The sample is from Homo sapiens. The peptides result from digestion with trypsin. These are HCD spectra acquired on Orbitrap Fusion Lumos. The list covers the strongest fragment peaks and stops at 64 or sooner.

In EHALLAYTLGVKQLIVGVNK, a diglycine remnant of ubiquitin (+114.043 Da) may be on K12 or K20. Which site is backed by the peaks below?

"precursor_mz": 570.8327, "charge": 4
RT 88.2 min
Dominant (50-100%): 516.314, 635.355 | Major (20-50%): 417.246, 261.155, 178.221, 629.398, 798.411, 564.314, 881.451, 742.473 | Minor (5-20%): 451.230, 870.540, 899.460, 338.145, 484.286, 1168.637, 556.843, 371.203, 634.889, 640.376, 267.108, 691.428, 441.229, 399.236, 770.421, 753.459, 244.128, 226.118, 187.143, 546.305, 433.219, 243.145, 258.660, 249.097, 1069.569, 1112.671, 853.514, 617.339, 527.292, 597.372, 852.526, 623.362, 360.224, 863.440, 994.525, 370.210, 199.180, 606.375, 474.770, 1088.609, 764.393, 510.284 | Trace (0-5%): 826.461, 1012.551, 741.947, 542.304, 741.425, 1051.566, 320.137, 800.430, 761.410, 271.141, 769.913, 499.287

It is K12, and not K20, that fits y4+ at 417.246, y5+ at 516.314 and y6+ at 629.398. The modification resides on K12; written in full, EHALLAYTLGVK[GG]QLIVGVNK.

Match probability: 99%
Matched peaks:
226.118: b4++
243.145: y2-H2O+
244.128: y2-NH3+
249.097: b2-H2O+
258.660: y5++
261.155: y2+
267.108: b2+
271.141: internal GVN
320.137: b3-H2O+
338.145: b3+
360.224: y3+
370.210: internal VGVN
371.203: internal K[GG]Q
399.236: y4-H2O+
417.246: y4+
433.219: b4-H2O+
441.229: b8-H2O++
451.230: b4+
484.286: internal K[GG]QL
499.287: y5-NH3+
516.314: y5+
527.292: internal GVK[GG]Q
546.305: b5-H2O+
556.843: y9++
564.314: b5+
597.372: internal K[GG]QLI
606.375: y10++
617.339: b6-H2O+
629.398: y6+
634.889: y11++
635.355: b6+
691.428: y12++
741.947: y13++
742.473: y7+
761.410: b13-NH3++
769.913: b13++
770.421: a7+
798.411: b7+
826.461: b14++
853.514: y8-NH3+
870.540: y8+
881.451: b8-H2O+
899.460: b8+
994.525: b9-H2O+
1012.551: b9+
1051.566: b10-H2O+
1069.569: b10+
1112.671: y9+
1168.637: b11+